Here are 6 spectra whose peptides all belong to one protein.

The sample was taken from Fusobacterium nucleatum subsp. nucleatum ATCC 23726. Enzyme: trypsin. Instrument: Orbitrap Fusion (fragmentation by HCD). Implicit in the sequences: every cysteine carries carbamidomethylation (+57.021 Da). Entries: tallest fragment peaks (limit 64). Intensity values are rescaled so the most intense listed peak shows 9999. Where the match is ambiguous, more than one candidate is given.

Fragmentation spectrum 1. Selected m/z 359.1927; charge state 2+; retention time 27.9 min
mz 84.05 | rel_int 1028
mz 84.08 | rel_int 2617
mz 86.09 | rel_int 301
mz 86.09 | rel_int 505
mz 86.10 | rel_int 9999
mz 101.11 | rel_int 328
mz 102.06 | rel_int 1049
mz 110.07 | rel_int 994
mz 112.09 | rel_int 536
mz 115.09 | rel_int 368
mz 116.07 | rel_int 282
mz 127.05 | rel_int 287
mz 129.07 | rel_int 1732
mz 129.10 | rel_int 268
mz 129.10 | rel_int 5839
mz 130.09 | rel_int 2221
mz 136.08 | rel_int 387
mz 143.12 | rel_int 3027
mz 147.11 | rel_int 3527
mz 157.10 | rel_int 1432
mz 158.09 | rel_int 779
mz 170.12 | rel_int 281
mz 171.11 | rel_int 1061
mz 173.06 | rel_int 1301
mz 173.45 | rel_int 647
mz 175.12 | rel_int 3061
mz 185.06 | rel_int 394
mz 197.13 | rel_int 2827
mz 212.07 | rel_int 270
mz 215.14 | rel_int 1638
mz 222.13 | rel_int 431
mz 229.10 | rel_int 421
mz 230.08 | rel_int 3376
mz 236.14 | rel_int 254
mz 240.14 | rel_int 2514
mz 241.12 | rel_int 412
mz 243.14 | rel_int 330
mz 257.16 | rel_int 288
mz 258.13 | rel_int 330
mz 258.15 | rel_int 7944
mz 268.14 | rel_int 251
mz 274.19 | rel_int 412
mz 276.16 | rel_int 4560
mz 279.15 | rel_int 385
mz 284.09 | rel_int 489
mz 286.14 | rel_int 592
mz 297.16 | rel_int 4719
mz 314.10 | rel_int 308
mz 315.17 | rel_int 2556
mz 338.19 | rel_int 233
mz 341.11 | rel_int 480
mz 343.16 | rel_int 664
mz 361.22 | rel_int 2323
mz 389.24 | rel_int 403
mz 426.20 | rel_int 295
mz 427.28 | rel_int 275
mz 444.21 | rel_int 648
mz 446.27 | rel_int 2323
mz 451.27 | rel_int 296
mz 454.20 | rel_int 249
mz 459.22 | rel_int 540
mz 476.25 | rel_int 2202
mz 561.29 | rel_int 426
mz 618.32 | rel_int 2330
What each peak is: 84.05 is immonium E-H2O | 84.08 is immonium K-NH3 | 86.10 is immonium L/I | 101.11 is immonium K | 102.06 is immonium E | 129.10 is a2+ | 130.09 is y1-NH3+ | 143.12 is internal GI-CO | 147.11 is y1+ | 157.10 is b2+ | 171.11 is internal GI | 173.06 is internal GD | 215.14 is internal IE-CO | 230.08 is internal GDG | 243.14 is internal IE | 258.15 is y2-H2O+ | 276.16 is y2+ | 286.14 is internal DGI | 343.16 is internal GDGI | 389.24 is y3+ | 446.27 is y4+ | 561.29 is y5+ | 618.32 is y6+
Peptide call: VGDGIEK
Assignment confidence: 0.99
Lower-ranked matches: none found

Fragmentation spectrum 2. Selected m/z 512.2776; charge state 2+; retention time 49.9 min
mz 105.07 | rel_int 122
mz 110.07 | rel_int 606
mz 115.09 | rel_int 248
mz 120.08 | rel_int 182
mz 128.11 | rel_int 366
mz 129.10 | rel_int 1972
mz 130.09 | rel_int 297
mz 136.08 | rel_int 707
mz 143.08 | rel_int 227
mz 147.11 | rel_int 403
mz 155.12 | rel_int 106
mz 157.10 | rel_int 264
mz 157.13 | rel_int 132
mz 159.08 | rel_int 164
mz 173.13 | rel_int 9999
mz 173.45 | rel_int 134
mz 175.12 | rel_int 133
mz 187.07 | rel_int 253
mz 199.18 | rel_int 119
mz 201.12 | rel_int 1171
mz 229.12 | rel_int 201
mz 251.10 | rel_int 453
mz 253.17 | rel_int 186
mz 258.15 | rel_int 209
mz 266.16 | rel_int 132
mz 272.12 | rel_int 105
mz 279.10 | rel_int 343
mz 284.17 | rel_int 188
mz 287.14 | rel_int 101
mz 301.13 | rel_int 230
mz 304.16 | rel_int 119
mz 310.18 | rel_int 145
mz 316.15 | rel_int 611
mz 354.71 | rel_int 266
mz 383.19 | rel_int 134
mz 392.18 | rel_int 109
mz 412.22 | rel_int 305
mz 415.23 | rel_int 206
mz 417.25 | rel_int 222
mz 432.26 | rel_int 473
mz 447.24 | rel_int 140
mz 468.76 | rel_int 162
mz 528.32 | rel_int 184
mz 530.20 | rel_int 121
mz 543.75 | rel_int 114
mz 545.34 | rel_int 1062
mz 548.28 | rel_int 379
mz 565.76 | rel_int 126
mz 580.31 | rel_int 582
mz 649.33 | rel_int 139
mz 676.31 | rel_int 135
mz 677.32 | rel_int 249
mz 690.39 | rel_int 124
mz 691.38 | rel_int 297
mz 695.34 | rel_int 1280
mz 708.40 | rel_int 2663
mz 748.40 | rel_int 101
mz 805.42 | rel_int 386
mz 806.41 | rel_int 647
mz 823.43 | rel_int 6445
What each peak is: 129.10 is y1-H2O+ | 130.09 is y1-NH3+ | 136.08 is immonium Y | 147.11 is y1+ | 173.13 is a2+ | 201.12 is b2+ | 229.12 is internal ID | 251.10 is internal DY-CO | 258.15 is y2-H2O+ | 279.10 is internal DY | 316.15 is b3+ | 354.71 is y5++ | 392.18 is internal IDY | 412.22 is y6++ | 415.23 is y3-NH3+ | 432.26 is y3+ | 468.76 is y7++ | 528.32 is y4-NH3+ | 545.34 is y4+ | 548.28 is internal DYLR | 690.39 is y5-H2O+ | 691.38 is y5-NH3+ | 708.40 is y5+ | 748.40 is b6+ | 805.42 is y6-H2O+ | 806.41 is y6-NH3+ | 823.43 is y6+
Peptide call: SIDYLREK
Assignment confidence: 0.99
Lower-ranked matches: none found

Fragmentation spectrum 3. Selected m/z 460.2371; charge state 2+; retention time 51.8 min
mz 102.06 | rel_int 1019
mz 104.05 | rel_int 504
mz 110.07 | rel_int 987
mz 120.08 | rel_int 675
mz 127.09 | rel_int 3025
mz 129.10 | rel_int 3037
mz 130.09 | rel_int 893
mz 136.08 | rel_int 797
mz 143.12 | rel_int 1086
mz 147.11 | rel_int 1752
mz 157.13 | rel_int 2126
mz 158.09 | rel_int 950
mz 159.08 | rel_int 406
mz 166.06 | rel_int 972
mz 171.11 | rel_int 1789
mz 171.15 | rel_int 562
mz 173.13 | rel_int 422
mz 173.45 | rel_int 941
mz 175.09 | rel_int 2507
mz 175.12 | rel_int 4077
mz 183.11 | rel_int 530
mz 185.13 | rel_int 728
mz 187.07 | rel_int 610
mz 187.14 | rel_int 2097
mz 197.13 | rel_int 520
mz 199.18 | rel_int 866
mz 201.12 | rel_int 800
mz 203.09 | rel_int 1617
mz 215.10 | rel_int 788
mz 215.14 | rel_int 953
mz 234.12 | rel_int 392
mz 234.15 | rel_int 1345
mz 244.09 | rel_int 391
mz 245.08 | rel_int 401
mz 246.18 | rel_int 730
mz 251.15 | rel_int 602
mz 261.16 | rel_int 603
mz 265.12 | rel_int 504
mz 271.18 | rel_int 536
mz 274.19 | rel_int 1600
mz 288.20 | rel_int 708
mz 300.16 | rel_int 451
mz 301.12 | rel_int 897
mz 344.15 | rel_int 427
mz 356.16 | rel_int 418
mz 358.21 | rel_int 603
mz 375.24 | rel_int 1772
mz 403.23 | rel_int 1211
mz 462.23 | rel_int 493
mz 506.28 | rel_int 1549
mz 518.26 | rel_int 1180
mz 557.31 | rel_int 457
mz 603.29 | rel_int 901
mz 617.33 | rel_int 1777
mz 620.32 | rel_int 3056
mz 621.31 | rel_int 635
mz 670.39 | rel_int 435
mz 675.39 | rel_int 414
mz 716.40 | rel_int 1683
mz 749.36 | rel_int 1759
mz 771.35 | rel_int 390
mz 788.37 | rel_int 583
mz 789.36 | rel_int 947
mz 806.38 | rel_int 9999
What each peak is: 102.06 is immonium E | 104.05 is immonium M | 143.12 is a2+ | 158.09 is y1-NH3+ | 159.08 is internal GE-CO | 171.11 is b2+ | 173.13 is internal SL-CO | 175.12 is y1+ | 183.11 is internal SL-H2O | 187.07 is internal GE | 201.12 is internal SL | 244.09 is internal EN | 271.18 is y2-NH3+ | 288.20 is y2+ | 300.16 is b3+ | 301.12 is internal GEN | 358.21 is y3-NH3+ | 375.24 is y3+ | 506.28 is y4+ | 603.29 is y5-NH3+ | 620.32 is y5+ | 749.36 is y6+ | 788.37 is y7-H2O+ | 789.36 is y7-NH3+ | 806.38 is y7+
Peptide call: IGENMSLR
Assignment confidence: 0.99
Lower-ranked matches: none found

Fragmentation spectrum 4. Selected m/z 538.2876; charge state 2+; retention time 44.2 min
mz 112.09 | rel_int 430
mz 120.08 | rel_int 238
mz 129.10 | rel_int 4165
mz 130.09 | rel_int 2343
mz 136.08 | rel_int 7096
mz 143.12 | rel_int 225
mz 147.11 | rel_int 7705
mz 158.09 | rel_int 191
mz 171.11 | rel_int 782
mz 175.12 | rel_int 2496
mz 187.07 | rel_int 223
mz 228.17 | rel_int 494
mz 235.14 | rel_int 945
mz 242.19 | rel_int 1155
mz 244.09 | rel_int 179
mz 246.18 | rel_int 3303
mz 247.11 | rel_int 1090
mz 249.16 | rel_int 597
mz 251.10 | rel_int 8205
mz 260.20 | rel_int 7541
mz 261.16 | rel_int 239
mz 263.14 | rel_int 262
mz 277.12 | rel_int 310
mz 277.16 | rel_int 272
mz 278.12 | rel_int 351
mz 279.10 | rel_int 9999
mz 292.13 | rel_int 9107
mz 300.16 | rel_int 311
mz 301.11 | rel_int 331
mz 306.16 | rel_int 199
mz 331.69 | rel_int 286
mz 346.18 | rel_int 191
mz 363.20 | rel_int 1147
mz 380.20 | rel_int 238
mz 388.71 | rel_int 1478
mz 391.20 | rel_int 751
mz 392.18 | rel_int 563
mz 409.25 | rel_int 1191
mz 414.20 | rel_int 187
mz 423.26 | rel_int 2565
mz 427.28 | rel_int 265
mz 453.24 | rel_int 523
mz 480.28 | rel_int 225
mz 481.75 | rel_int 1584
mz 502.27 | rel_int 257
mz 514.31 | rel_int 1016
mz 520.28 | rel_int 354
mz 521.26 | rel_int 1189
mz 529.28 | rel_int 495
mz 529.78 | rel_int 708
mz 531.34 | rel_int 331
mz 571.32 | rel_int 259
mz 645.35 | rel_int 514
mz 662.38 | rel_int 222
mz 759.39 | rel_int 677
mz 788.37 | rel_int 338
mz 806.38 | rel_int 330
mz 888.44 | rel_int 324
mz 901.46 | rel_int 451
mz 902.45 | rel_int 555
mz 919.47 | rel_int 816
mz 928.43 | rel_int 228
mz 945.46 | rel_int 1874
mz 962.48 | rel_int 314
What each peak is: 112.09 is immonium R-NH3 | 143.12 is a2+ | 158.09 is y1-NH3+ | 171.11 is b2+ | 175.12 is y1+ | 300.16 is b3+ | 331.69 is y5++ | 380.20 is y6-NH3++ | 388.71 is y6++ | 414.20 is b4+ | 427.28 is y3-NH3+ | 453.24 is y7++ | 481.75 is y8++ | 514.31 is y4-NH3+ | 529.28 is prec-H2O++ | 529.78 is prec-NH3++ | 531.34 is y4+ | 645.35 is y5-NH3+ | 662.38 is y5+ | 759.39 is y6-NH3+ | 888.44 is y7-NH3+ | 901.46 is b8+ | 945.46 is y8-NH3+ | 962.48 is y8+
Peptide call: IGENMSLRR
Assignment confidence: 0.99
Lower-ranked matches: none found

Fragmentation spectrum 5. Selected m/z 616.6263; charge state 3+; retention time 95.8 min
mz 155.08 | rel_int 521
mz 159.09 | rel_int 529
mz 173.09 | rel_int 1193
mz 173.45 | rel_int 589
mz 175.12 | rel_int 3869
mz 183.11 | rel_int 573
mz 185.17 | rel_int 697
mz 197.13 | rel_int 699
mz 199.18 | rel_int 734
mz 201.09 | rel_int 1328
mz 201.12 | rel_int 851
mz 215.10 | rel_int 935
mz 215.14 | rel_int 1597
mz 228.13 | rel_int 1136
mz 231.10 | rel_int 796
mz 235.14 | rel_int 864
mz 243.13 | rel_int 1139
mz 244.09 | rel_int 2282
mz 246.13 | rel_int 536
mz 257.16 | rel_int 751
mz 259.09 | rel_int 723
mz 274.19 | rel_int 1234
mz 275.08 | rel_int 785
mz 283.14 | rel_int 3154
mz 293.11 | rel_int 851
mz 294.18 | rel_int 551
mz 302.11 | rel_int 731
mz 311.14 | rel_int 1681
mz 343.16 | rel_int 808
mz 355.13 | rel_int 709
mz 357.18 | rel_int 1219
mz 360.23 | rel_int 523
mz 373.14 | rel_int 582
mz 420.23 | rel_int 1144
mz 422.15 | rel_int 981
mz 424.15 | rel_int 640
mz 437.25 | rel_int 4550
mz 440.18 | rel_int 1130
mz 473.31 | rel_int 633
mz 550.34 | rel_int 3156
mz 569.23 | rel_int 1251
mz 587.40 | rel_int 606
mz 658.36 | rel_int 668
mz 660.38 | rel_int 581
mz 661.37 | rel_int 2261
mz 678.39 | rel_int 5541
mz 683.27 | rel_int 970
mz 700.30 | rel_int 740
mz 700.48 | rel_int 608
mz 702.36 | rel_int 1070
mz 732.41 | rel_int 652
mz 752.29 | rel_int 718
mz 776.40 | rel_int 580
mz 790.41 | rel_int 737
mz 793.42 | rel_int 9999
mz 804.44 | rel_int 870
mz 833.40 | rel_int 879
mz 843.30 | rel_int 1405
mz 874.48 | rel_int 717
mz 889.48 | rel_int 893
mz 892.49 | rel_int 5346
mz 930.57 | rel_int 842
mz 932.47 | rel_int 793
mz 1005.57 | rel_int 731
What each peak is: 175.12 is y1+ | 215.10 is internal VD | 231.10 is internal EE-CO | 244.09 is internal EN | 257.16 is y2-NH3+ | 259.09 is internal EE | 274.19 is y2+ | 275.08 is internal NC | 283.14 is a2+ | 293.11 is internal YE | 311.14 is b2+ | 343.16 is internal VDQ | 355.13 is internal EEN-H2O | 357.18 is internal DQI | 373.14 is internal EEN | 420.23 is y3-NH3+ | 422.15 is internal YEE | 437.25 is y3+ | 440.18 is b3+ | 550.34 is y4+ | 569.23 is b4+ | 661.37 is y5-NH3+ | 678.39 is y5+ | 683.27 is b5+ | 776.40 is y6-NH3+ | 793.42 is y6+ | 843.30 is b6+ | 874.48 is y7-H2O+ | 892.49 is y7+ | 1005.57 is y8+
Peptide call: FYEENCLVDQIYVR
Assignment confidence: 0.99
Lower-ranked matches: none found

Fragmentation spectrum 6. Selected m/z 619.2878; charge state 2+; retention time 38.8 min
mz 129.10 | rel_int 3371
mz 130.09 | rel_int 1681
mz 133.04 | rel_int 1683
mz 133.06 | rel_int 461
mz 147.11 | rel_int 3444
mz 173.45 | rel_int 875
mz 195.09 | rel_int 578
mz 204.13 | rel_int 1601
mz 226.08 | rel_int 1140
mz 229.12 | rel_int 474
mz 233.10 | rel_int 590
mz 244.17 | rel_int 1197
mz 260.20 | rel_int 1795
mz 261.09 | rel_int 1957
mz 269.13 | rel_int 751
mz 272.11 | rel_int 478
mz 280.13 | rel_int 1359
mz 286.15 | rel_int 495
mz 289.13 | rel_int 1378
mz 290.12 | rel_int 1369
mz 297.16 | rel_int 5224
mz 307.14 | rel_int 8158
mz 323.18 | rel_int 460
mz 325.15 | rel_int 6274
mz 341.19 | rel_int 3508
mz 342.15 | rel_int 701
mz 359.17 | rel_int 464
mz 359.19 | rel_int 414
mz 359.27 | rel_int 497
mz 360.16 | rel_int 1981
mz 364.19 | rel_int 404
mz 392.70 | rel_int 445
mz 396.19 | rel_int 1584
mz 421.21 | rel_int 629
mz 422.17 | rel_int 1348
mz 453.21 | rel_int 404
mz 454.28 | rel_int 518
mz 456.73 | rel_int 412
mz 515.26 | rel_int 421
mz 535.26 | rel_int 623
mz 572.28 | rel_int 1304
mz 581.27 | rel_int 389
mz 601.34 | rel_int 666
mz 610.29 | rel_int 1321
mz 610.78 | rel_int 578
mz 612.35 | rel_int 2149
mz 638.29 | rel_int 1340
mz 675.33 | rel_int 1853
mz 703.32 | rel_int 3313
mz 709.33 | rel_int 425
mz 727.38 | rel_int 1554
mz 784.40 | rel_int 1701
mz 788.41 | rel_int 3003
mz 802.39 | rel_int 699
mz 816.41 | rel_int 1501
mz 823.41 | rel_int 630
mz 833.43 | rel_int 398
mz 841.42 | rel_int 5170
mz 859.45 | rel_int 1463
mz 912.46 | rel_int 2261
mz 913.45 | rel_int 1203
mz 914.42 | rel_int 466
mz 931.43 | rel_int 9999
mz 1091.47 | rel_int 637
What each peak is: 129.10 is y1-H2O+ | 130.09 is y1-NH3+ | 133.04 is immonium C(cam) | 147.11 is y1+ | 269.13 is b2-NH3+ | 286.15 is b2+ | 289.13 is y2-H2O+ | 290.12 is y2-NH3+ | 307.14 is y2+ | 360.16 is internal MLD | 422.17 is y3+ | 515.26 is b5+ | 535.26 is y4+ | 572.28 is b6+ | 610.29 is prec-H2O++ | 675.33 is a7+ | 703.32 is b7+ | 788.41 is a8+ | 816.41 is b8+ | 931.43 is b9+ | 1091.47 is b10+
Peptide call: ERTGAGMLDCK
Assignment confidence: 0.99
Lower-ranked matches: none found

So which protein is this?
Elongation factor Ts (tsf, Q8R600).

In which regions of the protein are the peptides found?
ERTGAGMLDCK (14-24), SIDYLREK (37-44), IGENMSLR (135-142), IGENMSLRR (135-143), FYEENCLVDQIYVR (239-252), VGDGIEK (276-282).

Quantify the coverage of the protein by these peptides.
49 of 297 residues; coverage 16%.